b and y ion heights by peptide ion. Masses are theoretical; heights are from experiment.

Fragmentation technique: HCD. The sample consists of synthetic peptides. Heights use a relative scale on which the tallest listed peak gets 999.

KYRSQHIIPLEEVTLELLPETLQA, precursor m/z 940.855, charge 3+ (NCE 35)
218.114 -- 635 [y(2)]
331.198 -- 100 [y(3)]
400.712 -- 87 [b(6)++]
432.245 -- 34 [y(4)]
448.267 -- 22 [b(3)]
457.254 -- 351 [b(7)++]
513.796 -- 295 [b(8)++]
562.322 -- 45 [b(9)++]
618.864 -- 52 [b(10)++]
658.341 -- 369 [y(6)]
663.357 -- 53 [b(5)]
683.385 -- 111 [b(11)++]
747.907 -- 278 [b(12)++]
771.425 -- 30 [y(7)]
797.441 -- 253 [b(13)++]
800.416 -- 108 [b(6)]
847.965 -- 283 [b(14)++]
904.507 -- 279 [b(15)++]
913.500 -- 285 [b(7)]
969.028 -- 963 [b(16)++]
1025.570 -- 884 [b(17)++]
1026.584 -- 999 [b(8)]
1082.112 -- 757 [b(18)++]
1195.160 -- 36 [b(20)++]
1245.684 -- 32 [b(21)++]
1302.226 -- 25 [b(22)++]
1365.764 -- 23 [b(11)]

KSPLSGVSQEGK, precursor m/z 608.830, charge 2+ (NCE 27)
147.113 -- 42 [y(1)]
204.134 -- 185 [y(2)]
216.134 -- 303 [b(2)]
313.187 -- 6 [b(3)]
333.177 -- 42 [y(3)]
426.271 -- 53 [b(4)]
452.740 -- 12 [y(9)++]
461.235 -- 24 [y(4)]
501.267 -- 999 [y(10)++]
507.267 -- 7 [b(10)++]
513.303 -- 29 [b(5)]
535.777 -- 42 [b(11)++]
544.783 -- 301 [y(11)++]
548.267 -- 128 [y(5)]
570.325 -- 6 [b(6)]
647.336 -- 33 [y(6)]
669.393 -- 52 [b(7)]
704.357 -- 162 [y(7)]
756.425 -- 19 [b(8)]
791.389 -- 382 [y(8)]
884.484 -- 26 [b(9)]
904.473 -- 87 [y(9)]
1001.526 -- 756 [y(10)]
1013.526 -- 107 [b(10)]
1070.548 -- 93 [b(11)]
1088.558 -- 351 [y(11)]

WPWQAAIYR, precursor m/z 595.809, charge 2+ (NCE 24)
175.119 -- 153 [y(1)]
284.139 -- 243 [b(2)]
338.182 -- 116 [y(2)]
451.266 -- 114 [y(3)]
454.243 -- 154 [y(7)++]
470.219 -- 146 [b(3)]
502.769 -- 999 [y(8)++]
522.303 -- 242 [y(4)]
593.341 -- 493 [y(5)]
598.277 -- 88 [b(4)]
721.399 -- 615 [y(6)]
853.436 -- 78 [b(7)]
907.478 -- 540 [y(7)]
1004.531 -- 309 [y(8)]

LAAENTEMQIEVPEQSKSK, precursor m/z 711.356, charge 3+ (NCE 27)
147.113 -- 114 [y(1)]
185.128 -- 431 [b(2)]
234.145 -- 36 [y(2)]
256.166 -- 107 [b(3)]
385.208 -- 72 [b(4)]
402.217 -- 257 [y(7)++]
449.272 -- 44 [y(4)]
577.330 -- 55 [y(5)]
636.843 -- 49 [y(11)++]
702.364 -- 249 [y(12)++]
729.341 -- 126 [b(7)]
766.885 -- 144 [y(13)++]
803.426 -- 999 [y(7)]
817.409 -- 195 [y(14)++]
874.430 -- 288 [y(15)++]
902.494 -- 229 [y(8)]
938.951 -- 178 [y(16)++]
974.470 -- 543 [y(17)++]
988.440 -- 142 [b(9)]
1009.989 -- 260 [y(18)++]
1031.537 -- 251 [y(9)]
1101.525 -- 64 [b(10)]
1144.621 -- 162 [y(10)]
1230.567 -- 38 [b(11)]
1272.679 -- 58 [y(11)]
1403.720 -- 86 [y(12)]

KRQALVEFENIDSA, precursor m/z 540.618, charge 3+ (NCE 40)
177.087 -- 999 [y(2)]
242.653 -- 28 [b(4)++]
285.203 -- 387 [b(2)]
292.114 -- 28 [y(3)]
299.195 -- 79 [b(5)++]
348.729 -- 109 [b(6)++]
413.251 -- 295 [b(7)++]
413.262 -- 295 [b(3)]
484.299 -- 152 [b(4)]
486.785 -- 245 [b(8)++]
551.306 -- 266 [b(9)++]
597.383 -- 389 [b(5)]
608.328 -- 252 [b(10)++]
696.452 -- 333 [b(6)]
825.494 -- 591 [b(7)]
972.562 -- 119 [b(8)]
1101.605 -- 174 [b(9)]
1215.648 -- 134 [b(10)]

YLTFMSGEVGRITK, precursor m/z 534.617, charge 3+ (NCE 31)
147.113 -- 96 [y(1)]
248.160 -- 68 [y(2)]
277.155 -- 229 [b(2)]
337.221 -- 33 [y(6)++]
378.202 -- 38 [b(3)]
430.253 -- 21 [y(8)++]
473.769 -- 126 [y(9)++]
539.290 -- 364 [y(10)++]
574.367 -- 162 [y(5)]
612.824 -- 279 [y(11)++]
663.348 -- 999 [y(12)++]
673.436 -- 149 [y(6)]
719.890 -- 151 [y(13)++]
802.478 -- 61 [y(7)]
859.500 -- 151 [y(8)]
946.532 -- 366 [y(9)]
1077.572 -- 205 [y(10)]

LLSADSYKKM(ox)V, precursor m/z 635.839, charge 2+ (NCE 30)
227.175 -- 687 [b(2)]
265.122 -- 159 [y(2)]
314.207 -- 190 [b(3)]
393.217 -- 134 [y(3)]
443.721 -- 50 [y(7)++]
479.239 -- 151 [y(8)++]
500.271 -- 62 [b(5)]
521.312 -- 120 [y(4)]
522.755 -- 973 [y(9)++]
577.300 -- 152 [b(10)++]
579.297 -- 342 [y(10)++]
684.375 -- 42 [y(5)]
771.407 -- 186 [y(6)]
886.434 -- 329 [y(7)]
957.471 -- 260 [y(8)]
1006.557 -- 129 [b(9)]
1044.503 -- 999 [y(9)]

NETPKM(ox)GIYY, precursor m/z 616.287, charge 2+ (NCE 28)
182.081 -- 370 [y(1)]
244.093 -- 521 [b(2)]
345.140 -- 799 [b(3)]
345.145 -- 799 [y(2)]
387.676 -- 32 [b(7)++]
444.218 -- 108 [b(8)++]
444.220 -- 108 [y(7)++]
494.744 -- 58 [y(8)++]
525.750 -- 21 [b(9)++]
662.285 -- 23 [y(5)]
717.324 -- 17 [b(6)]
774.345 -- 103 [b(7)]
790.380 -- 69 [y(6)]
887.429 -- 999 [b(8)]
887.433 -- 999 [y(7)]
988.481 -- 287 [y(8)]
1050.492 -- 102 [b(9)]

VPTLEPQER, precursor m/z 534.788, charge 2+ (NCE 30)
175.119 -- 82 [y(1)]
197.128 -- 131 [b(2)]
298.176 -- 56 [b(3)]
411.260 -- 22 [b(4)]
432.220 -- 10 [y(3)]
485.254 -- 999 [y(8)++]
529.273 -- 375 [y(4)]
540.303 -- 56 [b(5)]
658.315 -- 163 [y(5)]
771.400 -- 158 [y(6)]
872.447 -- 239 [y(7)]
969.500 -- 57 [y(8)]

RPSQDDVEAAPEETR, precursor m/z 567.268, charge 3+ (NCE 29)
175.119 -- 58 [y(1)]
254.161 -- 63 [b(2)]
276.167 -- 72 [y(2)]
316.156 -- 546 [y(5)++]
350.156 -- 78 [b(6)++]
351.674 -- 39 [y(6)++]
399.691 -- 53 [b(7)++]
405.209 -- 76 [y(3)]
464.212 -- 231 [b(8)++]
469.252 -- 20 [b(4)]
499.731 -- 220 [b(9)++]
534.252 -- 101 [y(4)]
535.249 -- 75 [b(10)++]
558.762 -- 47 [y(10)++]
584.279 -- 41 [b(5)]
631.305 -- 999 [y(5)]
699.306 -- 477 [b(6)]
702.342 -- 226 [y(6)]
773.379 -- 282 [y(7)]
798.374 -- 277 [b(7)]
902.421 -- 131 [y(8)]
927.417 -- 328 [b(8)]
998.454 -- 170 [b(9)]
1069.491 -- 113 [b(10)]

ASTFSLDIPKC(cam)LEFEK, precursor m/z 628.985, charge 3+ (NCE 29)
147.113 -- 135 [y(1)]
159.076 -- 248 [b(2)]
260.124 -- 25 [b(3)]
276.155 -- 76 [y(2)]
407.193 -- 4 [b(4)]
413.194 -- 19 [y(6)++]
423.224 -- 109 [y(3)]
477.242 -- 24 [y(7)++]
525.768 -- 398 [y(8)++]
552.266 -- 48 [y(4)]
582.310 -- 228 [y(9)++]
639.824 -- 169 [y(10)++]
665.350 -- 46 [y(5)]
667.345 -- 7 [b(12)++]
696.366 -- 206 [y(11)++]
722.336 -- 6 [b(7)]
731.866 -- 12 [b(13)++]
739.882 -- 999 [y(12)++]
813.416 -- 665 [y(13)++]
825.381 -- 126 [y(6)]
863.940 -- 459 [y(14)++]
869.921 -- 8 [b(15)++]
907.456 -- 144 [y(15)++]
953.476 -- 39 [y(7)]
1050.529 -- 502 [y(8)]
1163.613 -- 56 [y(9)]
1278.640 -- 72 [y(10)]
1391.724 -- 13 [y(11)]
1478.756 -- 19 [y(12)]